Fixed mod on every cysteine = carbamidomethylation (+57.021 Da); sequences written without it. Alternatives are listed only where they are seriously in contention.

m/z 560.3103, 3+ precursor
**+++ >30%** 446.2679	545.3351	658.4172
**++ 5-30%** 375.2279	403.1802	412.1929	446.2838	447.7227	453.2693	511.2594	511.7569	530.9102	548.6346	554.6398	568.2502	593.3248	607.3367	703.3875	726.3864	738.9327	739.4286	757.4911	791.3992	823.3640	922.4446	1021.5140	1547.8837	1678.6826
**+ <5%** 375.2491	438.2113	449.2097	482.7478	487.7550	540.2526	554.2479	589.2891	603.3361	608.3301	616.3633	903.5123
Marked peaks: y3 (375.2279); y4 (446.2679); y5 (545.3351); y6 (658.4172); y7 (757.4911); y14++ (738.9327); y15 (1547.8837); b5 (568.2502); b8 (823.3640); b8++ (412.1929); b9 (922.4446); b10 (1021.5140); b10++ (511.2594); b14++ (703.3875); y12-NH3++ (616.3633); b8-H2O++ (403.1802); b12-H2O++ (608.3301); parent-NH3+++ (554.6398); y14++ iso1 (739.4286)
Suggested sequence: MADLHPSAVVIVATVR
Confidence: 0.99
Elemental formula: C74H127N21O21S
Monoisotopic mass: 1677.9236 Da
Precursor error: -8.7 ppm
Residues the ladder does not order: D3-H5, P6-A8, V15-R16

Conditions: The digestion used trypsin.